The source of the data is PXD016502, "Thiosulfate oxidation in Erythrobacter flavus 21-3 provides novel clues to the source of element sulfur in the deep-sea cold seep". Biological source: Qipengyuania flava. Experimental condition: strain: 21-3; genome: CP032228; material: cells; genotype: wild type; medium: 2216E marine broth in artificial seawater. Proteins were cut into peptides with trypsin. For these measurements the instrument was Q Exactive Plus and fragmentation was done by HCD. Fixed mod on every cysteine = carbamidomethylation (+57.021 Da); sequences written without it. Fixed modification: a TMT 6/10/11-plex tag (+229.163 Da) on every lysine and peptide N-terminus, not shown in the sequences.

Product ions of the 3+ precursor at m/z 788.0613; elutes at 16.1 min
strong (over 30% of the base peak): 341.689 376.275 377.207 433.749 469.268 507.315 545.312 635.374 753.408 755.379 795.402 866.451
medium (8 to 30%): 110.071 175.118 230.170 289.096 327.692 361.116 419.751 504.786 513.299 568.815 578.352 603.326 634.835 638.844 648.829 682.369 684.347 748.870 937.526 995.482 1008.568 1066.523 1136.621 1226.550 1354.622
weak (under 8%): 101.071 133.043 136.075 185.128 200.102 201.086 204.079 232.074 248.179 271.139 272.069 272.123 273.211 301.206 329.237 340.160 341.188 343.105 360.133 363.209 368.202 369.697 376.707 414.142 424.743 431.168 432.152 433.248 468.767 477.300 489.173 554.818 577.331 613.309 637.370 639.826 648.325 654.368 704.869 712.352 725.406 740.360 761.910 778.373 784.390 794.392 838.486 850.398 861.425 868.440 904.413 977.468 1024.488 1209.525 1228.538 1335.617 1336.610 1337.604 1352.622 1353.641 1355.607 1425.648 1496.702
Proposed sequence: VTDHAIAAQCAEACGAMK (prob. 0.99)
Calculated monoisotopic mass: 2361.1645 Da
Share of listed intensity explained: 72%
Cleavages seen: 16 of 17
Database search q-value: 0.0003
Order taken from the database: T2-D3
Annotated peaks: y1 (376.275), y2 (507.315), y3 (578.352), y4 (635.374), y5 (795.402), y7 (995.482), y8 (1066.523), y9 (1226.550), y11 (1425.648), b1 (329.237), b3 (545.312), b4 (682.369), b4^2 (341.689), b5 (753.408), b5^2 (377.207), b6^2 (433.749), b7 (937.526), b7^2 (469.268), b8 (1008.568), b8^2 (504.786), b9 (1136.621), b9^2 (568.815), b10^2 (648.829), b11^2 (684.347), b12^2 (748.870), b13^2 (784.390), y5-NH3 (778.373), y7-H2O (977.468), y9-NH3 (1209.525), b5-H2O^2 (368.202), b6-H2O^2 (424.743), b10-H2O^2 (639.826), b12-NH3^2 (740.360), int AI (185.128), int AQ (200.102), int AE (201.086), int CA-CO (204.079), int CA (232.074), int AAQ (271.139), int AEA (272.123), int QC (289.096), int CAE-H2O (343.105), int AQC (360.133), int CAE (361.116), int AAQC (431.168), int CAEA (432.152), int QCAE (489.173), immonium Q (101.071), immonium H (110.071), immonium C(cam) (133.043), whole tag (230.170)